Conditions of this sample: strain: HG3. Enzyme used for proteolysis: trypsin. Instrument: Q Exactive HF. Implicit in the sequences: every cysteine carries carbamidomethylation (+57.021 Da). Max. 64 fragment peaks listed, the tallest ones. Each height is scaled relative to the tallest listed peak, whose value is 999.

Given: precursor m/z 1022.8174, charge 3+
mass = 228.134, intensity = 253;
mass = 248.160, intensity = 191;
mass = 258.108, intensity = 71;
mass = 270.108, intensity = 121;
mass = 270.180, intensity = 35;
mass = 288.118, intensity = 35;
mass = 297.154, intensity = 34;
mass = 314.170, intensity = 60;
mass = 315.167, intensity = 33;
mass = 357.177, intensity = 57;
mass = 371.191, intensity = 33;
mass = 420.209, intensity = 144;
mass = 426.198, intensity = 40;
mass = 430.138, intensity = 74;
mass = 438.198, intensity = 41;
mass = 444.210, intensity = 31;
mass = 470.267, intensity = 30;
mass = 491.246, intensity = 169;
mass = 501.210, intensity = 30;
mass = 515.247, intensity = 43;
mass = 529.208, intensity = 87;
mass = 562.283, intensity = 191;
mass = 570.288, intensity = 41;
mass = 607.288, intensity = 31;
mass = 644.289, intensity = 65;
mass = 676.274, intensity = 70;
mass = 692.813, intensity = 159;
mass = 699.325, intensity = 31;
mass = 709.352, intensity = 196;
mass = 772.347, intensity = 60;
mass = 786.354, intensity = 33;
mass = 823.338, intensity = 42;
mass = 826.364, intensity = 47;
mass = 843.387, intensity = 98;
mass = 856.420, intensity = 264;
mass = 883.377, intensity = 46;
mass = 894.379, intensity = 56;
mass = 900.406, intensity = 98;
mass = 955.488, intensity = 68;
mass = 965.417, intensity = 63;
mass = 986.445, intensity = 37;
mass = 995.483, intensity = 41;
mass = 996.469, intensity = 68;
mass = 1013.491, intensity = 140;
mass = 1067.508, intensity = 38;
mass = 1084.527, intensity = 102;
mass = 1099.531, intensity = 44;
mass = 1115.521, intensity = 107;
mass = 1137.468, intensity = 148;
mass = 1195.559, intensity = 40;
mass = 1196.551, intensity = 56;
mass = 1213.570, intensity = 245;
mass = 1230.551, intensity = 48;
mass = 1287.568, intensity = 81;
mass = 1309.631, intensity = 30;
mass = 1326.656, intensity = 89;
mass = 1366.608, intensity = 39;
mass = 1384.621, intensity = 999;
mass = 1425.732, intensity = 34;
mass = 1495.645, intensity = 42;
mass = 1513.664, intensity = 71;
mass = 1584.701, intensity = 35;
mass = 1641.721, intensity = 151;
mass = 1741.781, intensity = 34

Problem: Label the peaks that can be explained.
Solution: y2 at 248.160, y4 at 420.209, y5 at 491.246, y6 at 562.283, y7 at 709.352, y8 at 856.420, y9 at 955.488, y10 at 1115.521, y11 at 1230.551, y12 at 1287.568, y13 at 1384.621, y13++ at 692.813, y14 at 1513.664, y15 at 1584.701, y16 at 1641.721, b2 at 228.134, b3 at 315.167, b4 at 444.210, b5 at 515.247, b6 at 644.289, b7 at 772.347, b8 at 843.387, b9 at 900.406, b10 at 1013.491, b11 at 1084.527, b12 at 1213.570, b13 at 1326.656, b14 at 1425.732, y13-H2O at 1366.608, y14-H2O at 1495.645, b3-H2O at 297.154, b4-H2O at 426.198, b8-NH3 at 826.364, b9-NH3 at 883.377, b10-H2O at 995.483, b10-NH3 at 996.469, b11-NH3 at 1067.508, b12-H2O at 1195.559, b12-NH3 at 1196.551, b13-NH3 at 1309.631, int EQ at 258.108, int PGD at 270.108, int LVG at 270.180, int SEA at 288.118, int LAE at 314.170, int VGAE at 357.177, int GLAE at 371.191, int PGDC at 430.138, int PGDCV at 529.208, int PGDCVF at 676.274

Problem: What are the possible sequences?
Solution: NLSEAEQAGLAELVGAEPGDCVFFAAGDTK (secure, 99%)

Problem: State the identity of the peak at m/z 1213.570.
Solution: The peak at m/z 1213.570 is b12: the first 12 residues (NLSEAEQAGLAE), charge 1+.

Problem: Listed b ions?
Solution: b2, b3, b4, b5, b6, b7, b8, b9, b10, b11, b12, b13 and b14.

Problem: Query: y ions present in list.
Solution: y2, y4, y5, y6, y7, y8, y9, y10, y11, y12, y13, y14, y15 and y16.

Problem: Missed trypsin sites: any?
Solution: No missed sites.